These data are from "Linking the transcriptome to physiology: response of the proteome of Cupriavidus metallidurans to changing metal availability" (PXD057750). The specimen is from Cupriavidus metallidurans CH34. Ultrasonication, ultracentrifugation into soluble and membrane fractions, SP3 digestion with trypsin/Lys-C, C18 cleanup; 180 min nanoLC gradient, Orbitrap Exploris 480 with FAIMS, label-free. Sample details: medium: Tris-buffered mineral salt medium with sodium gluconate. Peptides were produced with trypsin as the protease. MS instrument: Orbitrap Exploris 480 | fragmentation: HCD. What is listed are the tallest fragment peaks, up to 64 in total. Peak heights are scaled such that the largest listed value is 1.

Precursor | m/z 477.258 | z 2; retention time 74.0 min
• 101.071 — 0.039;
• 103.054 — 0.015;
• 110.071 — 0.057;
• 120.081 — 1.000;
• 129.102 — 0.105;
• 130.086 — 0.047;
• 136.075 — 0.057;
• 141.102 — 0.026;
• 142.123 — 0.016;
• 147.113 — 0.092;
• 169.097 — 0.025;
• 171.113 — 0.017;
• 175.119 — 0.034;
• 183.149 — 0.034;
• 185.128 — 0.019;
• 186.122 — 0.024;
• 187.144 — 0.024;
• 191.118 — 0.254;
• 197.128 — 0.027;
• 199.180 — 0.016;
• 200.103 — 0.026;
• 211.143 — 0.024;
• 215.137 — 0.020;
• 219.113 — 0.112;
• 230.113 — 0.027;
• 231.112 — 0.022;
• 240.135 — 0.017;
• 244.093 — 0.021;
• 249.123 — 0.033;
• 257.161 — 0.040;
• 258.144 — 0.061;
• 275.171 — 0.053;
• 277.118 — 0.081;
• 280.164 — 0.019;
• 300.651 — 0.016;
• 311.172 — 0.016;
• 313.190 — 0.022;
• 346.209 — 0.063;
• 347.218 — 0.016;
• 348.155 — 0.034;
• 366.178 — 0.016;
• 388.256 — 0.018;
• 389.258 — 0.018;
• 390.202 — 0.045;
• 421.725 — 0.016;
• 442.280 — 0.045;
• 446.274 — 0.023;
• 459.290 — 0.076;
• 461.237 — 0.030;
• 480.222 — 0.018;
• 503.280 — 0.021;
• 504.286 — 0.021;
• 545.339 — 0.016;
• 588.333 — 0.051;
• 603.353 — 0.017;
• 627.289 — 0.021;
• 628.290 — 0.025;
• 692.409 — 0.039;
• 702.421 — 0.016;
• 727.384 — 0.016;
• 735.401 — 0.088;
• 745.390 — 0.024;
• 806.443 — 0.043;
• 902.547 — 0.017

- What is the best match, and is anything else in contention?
  FAFELAQK - secure

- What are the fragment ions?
  m/z 147.113: y1
m/z 275.171: y2
m/z 346.209: y3
m/z 459.290: y4
m/z 588.333: y5
m/z 735.401: y6
m/z 806.443: y7
m/z 219.113: b2
m/z 366.178: b3
m/z 129.102: y1-H2O
m/z 130.086: y1-NH3
m/z 257.161: y2-H2O
m/z 258.144: y2-NH3
m/z 191.118: a2
m/z 185.128: internal-LA
m/z 200.103: internal-AQ
m/z 249.123: internal-FE-CO
m/z 277.118: internal-FE
m/z 348.155: internal-AFE
m/z 390.202: internal-FEL
m/z 461.237: internal-AFEL
m/z 101.071: Q immonium
m/z 120.081: F immonium

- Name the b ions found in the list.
  b2 and b3.

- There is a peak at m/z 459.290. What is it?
  The m/z 459.290 peak is y4, meaning the last 4 residues (LAQK), charge 1+.

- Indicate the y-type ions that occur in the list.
  y1, y2, y3, y4, y5, y6 and y7.

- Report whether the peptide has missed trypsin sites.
  Missed sites: 0.